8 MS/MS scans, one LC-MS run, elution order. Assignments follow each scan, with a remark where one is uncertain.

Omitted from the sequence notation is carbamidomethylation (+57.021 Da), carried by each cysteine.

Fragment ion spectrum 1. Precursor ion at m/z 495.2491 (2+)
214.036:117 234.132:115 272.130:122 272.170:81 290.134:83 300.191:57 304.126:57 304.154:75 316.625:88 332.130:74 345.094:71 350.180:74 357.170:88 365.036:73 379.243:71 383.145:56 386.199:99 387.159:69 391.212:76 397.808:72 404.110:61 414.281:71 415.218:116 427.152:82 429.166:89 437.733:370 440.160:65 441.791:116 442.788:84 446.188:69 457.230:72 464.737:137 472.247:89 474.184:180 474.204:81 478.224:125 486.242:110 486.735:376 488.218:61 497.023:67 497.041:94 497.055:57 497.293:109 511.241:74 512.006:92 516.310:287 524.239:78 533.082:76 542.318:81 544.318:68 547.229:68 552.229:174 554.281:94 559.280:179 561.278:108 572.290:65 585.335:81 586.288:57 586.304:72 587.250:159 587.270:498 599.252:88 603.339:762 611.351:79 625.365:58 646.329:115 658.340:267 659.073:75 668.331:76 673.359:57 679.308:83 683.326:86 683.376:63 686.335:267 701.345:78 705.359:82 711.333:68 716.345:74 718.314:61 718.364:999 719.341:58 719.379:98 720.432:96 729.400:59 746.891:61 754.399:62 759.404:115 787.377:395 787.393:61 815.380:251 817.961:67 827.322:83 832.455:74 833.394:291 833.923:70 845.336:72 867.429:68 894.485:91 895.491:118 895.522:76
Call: DRDSLVER
Probability correct: 99%
Elemental formula: C39H68N14O16; Mass error: -10.2 ppm
Identified fragments: 272.130 is b2 | 304.154 is y2 | 386.199 is y3-NH3 | 387.159 is b3 | 437.733 is y7 2+ | 472.247 is RDSL internal | 474.184 is b4 | 486.242 is p-H2O 2+ | 486.735 is p-NH3 2+ | 516.310 is y4 | 559.280 is a5 | 585.335 is y5-H2O | 586.304 is y5-NH3 | 587.270 is b5 | 603.339 is y5 | 658.340 is a6 | 668.331 is b6-H2O | 686.335 is b6 | 701.345 is y6-NH3 | 718.364 is y6 | 815.380 is b7

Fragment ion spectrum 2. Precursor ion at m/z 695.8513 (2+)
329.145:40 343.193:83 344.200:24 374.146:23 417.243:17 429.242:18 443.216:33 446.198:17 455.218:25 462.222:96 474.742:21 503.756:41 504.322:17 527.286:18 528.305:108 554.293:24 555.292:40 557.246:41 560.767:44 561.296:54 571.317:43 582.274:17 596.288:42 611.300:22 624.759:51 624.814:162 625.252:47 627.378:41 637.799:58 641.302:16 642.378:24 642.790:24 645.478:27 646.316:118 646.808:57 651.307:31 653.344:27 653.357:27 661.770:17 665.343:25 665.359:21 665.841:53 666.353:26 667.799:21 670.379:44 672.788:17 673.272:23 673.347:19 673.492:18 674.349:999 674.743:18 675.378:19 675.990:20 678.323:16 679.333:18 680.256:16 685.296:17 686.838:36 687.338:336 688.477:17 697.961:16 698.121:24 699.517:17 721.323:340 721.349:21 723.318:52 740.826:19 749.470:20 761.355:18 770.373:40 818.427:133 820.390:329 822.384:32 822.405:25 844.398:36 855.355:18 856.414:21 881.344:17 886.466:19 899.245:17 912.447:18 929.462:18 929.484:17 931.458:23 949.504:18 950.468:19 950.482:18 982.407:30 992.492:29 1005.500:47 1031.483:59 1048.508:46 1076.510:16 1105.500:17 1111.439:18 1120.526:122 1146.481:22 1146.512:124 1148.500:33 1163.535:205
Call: VKDGK[Carbamyl]VCVSAER
Probability correct: 55%
Lower-ranked matches: VK[Carbamyl]DGKVCVSAER (15%); anything else (30%)
Identified fragments, assuming the first: 343.193 is b3 | 462.222 is y4 | 554.293 is b5-NH3 | 561.296 is y5 | 571.317 is b5 | 582.274 is y10 2+ | 637.799 is y11-NH3 2+ | 646.316 is y11 2+ | 653.357 is b6-NH3 | 670.379 is b6 | 686.838 is p-H2O 2+ | 687.338 is p-NH3 2+ | 721.323 is y6 | 820.390 is y7 | 912.447 is b8-NH3 | 929.484 is b8 | 1031.483 is y9-NH3 | 1048.508 is y9 | 1146.512 is y10-NH3 | 1163.535 is y10

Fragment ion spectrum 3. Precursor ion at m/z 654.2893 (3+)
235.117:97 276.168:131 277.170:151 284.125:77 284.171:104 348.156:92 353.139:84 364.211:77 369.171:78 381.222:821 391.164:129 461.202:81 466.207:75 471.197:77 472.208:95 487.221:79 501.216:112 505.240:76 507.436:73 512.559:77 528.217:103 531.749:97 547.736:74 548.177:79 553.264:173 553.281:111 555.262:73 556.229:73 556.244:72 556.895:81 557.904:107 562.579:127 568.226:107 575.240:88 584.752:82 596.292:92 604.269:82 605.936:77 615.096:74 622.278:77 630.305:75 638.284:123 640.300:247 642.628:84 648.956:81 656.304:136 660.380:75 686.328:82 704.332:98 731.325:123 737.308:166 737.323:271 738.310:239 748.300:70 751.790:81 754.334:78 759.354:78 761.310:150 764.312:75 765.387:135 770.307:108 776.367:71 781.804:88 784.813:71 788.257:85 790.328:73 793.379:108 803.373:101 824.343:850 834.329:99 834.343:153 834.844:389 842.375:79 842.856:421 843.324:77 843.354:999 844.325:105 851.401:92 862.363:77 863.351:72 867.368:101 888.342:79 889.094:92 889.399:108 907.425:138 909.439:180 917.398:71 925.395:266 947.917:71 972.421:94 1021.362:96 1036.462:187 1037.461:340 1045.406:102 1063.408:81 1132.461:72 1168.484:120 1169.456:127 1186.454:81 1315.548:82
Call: FKPGESFGGETSN[Ammonia-loss]SGDPHK
Probability correct: 70%
Lower-ranked matches: anything else (30%)
Identified fragments: 276.168 is b2 | 284.125 is PGE internal | 284.171 is y2 | 369.171 is y7 2+ | 381.222 is y3 | 553.281 is y5 | 556.244 is y11 2+ | 575.240 is PGESFG internal | 584.752 is y12 2+ | 604.269 is b12-NH3 2+ | 640.300 is y6 | 737.323 is y7 | 765.387 is a7 | 776.367 is b7-NH3 | 781.804 is b16-H2O 2+ | 793.379 is b7 | 824.343 is y8 | 834.343 is y17-H2O 2+ | 834.844 is y17-NH3 2+ | 843.354 is y17 2+ | 889.399 is b9-H2O | 907.425 is b9 | 925.395 is y9 | 1036.462 is b10 | 1168.484 is y12 | 1315.548 is y13

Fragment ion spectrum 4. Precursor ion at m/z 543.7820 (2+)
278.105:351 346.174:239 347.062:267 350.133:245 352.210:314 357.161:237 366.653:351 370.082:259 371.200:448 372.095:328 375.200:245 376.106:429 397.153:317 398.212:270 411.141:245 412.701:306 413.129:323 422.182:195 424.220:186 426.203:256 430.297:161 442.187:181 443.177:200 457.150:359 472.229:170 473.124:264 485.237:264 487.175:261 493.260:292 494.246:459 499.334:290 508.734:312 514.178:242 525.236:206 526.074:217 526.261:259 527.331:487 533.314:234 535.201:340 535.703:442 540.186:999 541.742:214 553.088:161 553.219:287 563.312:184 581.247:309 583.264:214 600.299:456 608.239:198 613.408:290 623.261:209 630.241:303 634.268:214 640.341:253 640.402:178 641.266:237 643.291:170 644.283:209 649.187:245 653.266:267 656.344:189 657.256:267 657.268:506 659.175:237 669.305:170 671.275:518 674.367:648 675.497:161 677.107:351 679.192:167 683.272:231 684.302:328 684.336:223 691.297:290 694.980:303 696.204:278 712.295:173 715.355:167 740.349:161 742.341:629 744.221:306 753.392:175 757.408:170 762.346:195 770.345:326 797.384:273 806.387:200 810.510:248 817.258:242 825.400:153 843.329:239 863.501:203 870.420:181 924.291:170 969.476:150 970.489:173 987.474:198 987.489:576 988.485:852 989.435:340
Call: VETT[Dehydrated]EDLVAK
Probability correct: 30%
Lower-ranked matches: anything else (70%)
Identified fragments: 430.297 is y4 | 485.237 is y9-H2O 2+ | 494.246 is y9 2+ | 656.344 is y6-H2O | 657.268 is b6 | 674.367 is y6 | 757.408 is y7 | 770.345 is b7 | 969.476 is y9-H2O | 987.489 is y9

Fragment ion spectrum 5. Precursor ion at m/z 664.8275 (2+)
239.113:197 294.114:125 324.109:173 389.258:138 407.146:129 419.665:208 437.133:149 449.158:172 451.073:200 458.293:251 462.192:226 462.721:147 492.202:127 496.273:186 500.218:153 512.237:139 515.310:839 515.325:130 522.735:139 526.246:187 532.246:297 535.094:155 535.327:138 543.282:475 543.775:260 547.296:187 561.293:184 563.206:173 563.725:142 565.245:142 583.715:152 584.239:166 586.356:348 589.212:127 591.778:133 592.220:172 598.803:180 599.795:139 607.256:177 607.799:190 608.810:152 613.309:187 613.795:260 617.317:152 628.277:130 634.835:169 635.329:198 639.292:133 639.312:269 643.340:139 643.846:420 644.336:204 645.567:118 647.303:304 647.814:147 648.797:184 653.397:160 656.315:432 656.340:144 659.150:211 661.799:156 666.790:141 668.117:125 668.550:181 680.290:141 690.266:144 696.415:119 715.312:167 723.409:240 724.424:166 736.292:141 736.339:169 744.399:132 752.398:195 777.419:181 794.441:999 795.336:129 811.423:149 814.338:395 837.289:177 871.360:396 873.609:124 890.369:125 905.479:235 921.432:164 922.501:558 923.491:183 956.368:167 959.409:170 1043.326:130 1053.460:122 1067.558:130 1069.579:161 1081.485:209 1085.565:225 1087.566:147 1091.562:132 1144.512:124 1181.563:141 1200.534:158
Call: NEYQAHAGPITK
Probability correct: 99%
Elemental formula: C58H89N17O19; Mass error: -8.7 ppm
Identified fragments: 407.146 is b3 | 458.293 is y4 | 492.202 is EYQA internal | 500.218 is YQAH internal | 515.310 is y5 | 532.246 is b10-H2O 2+ | 543.282 is y10 2+ | 586.356 is y6 | 589.212 is b5-NH3 | 591.778 is b11 2+ | 598.803 is y11-H2O 2+ | 607.799 is y11 2+ | 656.315 is p-NH3 2+ | 723.409 is y7 | 777.419 is y8-NH3 | 794.441 is y8 | 814.338 is b7 | 871.360 is b8 | 905.479 is y9-NH3 | 922.501 is y9 | 1067.558 is y10-H2O | 1081.485 is b10 | 1085.565 is y10

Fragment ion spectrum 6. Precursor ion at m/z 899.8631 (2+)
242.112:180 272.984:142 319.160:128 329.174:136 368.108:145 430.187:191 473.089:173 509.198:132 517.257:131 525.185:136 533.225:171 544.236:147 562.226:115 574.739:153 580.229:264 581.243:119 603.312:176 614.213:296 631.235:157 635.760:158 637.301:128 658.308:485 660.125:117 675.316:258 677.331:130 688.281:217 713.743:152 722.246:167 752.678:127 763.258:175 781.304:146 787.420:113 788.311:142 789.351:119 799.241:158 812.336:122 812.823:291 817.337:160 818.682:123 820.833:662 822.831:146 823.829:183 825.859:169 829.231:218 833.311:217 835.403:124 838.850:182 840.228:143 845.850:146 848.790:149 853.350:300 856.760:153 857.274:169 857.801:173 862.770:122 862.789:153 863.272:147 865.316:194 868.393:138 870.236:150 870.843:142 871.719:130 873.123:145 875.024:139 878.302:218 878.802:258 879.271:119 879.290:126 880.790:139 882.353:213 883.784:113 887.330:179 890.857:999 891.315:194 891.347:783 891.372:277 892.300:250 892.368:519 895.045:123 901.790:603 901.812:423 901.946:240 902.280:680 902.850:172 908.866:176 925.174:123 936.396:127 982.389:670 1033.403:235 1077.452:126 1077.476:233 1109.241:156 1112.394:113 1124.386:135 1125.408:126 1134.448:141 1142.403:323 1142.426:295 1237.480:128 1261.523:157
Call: ASTST[Dehydrated]NICELCTCGDK
Probability correct: 35%
Lower-ranked matches: ASTS[Dehydrated]TNICELCTCGDK (20%); AST[Dehydrated]STNICELCTCGDK (20%); AS[Dehydrated]TSTNICELCTCGDK (5%); anything else (20%)
Identified fragments, assuming the first: 242.112 is b3-H2O | 319.160 is y3 | 430.187 is b5 | 544.236 is b6 | 562.226 is y5-H2O | 580.229 is y5 | 722.246 is y6-H2O | 789.351 is a8 | 812.336 is y14-NH3 2+ | 817.337 is b8 | 820.833 is y14 2+ | 853.350 is y7 | 890.857 is p-H2O 2+ | 891.372 is p-NH3 2+ | 982.389 is y8 | 1124.386 is y9-H2O | 1125.408 is y9-NH3 | 1142.426 is y9 | 1237.480 is y10-H2O

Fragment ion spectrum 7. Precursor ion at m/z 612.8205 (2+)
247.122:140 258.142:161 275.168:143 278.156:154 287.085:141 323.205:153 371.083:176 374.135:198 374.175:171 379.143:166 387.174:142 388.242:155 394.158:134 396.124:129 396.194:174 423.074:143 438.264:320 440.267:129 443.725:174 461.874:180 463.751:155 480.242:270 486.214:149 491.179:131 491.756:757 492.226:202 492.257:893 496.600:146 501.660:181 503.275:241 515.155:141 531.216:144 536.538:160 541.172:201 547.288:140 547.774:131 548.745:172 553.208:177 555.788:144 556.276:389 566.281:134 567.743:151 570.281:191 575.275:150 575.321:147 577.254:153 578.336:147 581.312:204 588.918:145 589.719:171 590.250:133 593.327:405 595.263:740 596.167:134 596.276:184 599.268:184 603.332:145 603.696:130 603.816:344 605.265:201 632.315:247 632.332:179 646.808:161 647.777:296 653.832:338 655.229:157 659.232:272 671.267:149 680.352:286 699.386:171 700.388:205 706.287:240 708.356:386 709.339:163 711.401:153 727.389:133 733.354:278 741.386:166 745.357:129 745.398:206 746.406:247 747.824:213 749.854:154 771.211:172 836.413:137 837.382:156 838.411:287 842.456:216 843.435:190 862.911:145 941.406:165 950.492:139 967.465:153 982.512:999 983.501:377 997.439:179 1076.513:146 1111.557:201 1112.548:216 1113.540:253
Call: IEGT[Dehydrated]PLEDIQK
Probability correct: 85%
Lower-ranked matches: anything else (15%)
Elemental formula: C54H89N13O19; Mass error: -10.9 ppm
Identified fragments: 258.142 is y2-NH3 | 275.168 is y2 | 480.242 is b5 | 486.214 is EDIQ internal | 491.756 is y9 2+ | 492.257 is y9 2+ 13C | 503.275 is y4 | 547.288 is y10-H2O 2+ | 547.774 is y10-NH3 2+ | 556.276 is y10 2+ | 575.321 is b6-H2O | 593.327 is b6 | 603.816 is p-H2O 2+ | 632.332 is y5 | 727.389 is y6-H2O | 745.398 is y6 | 837.382 is b8 | 842.456 is y7 | 950.492 is b9 | 982.512 is y9 | 1111.557 is y10

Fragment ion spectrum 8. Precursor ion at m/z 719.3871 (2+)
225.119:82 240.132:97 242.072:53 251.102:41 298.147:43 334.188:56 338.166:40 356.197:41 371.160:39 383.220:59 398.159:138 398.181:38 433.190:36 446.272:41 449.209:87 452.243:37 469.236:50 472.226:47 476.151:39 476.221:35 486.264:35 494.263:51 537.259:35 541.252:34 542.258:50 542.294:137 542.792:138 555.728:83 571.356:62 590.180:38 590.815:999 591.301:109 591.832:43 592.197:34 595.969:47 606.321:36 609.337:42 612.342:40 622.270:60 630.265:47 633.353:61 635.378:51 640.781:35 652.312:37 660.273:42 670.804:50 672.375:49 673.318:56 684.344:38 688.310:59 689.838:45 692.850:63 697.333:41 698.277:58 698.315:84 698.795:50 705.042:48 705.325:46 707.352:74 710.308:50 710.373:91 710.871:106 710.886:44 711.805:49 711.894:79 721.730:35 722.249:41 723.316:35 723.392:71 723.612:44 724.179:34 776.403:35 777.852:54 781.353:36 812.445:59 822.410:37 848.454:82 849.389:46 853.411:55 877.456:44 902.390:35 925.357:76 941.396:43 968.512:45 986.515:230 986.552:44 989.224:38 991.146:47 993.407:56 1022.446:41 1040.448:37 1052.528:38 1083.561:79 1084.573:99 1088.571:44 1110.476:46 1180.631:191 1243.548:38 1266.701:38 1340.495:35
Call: EKPPPGEGVTLWK
Probability correct: 60%
Lower-ranked matches: anything else (40%)
Identified fragments: 240.132 is b2-H2O | 338.166 is b3-NH3 | 446.272 is y3 | 452.243 is b4 | 537.259 is PPGEGV internal | 542.294 is y10 2+ | 542.792 is y10 2+ 13C | 590.815 is y11 2+ | 606.321 is b6 | 710.373 is p-H2O 2+ | 710.871 is p-NH3 2+ | 968.512 is y9-H2O | 986.515 is y9 | 1083.561 is y10 | 1084.573 is y10 13C | 1088.571 is b11-NH3 | 1180.631 is y11

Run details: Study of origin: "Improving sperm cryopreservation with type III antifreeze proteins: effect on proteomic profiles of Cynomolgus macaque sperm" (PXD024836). Sample details: organism: Macaca fascicularis; material: sperm. Enzyme used for proteolysis: trypsin. MS used: timsTOF Pro.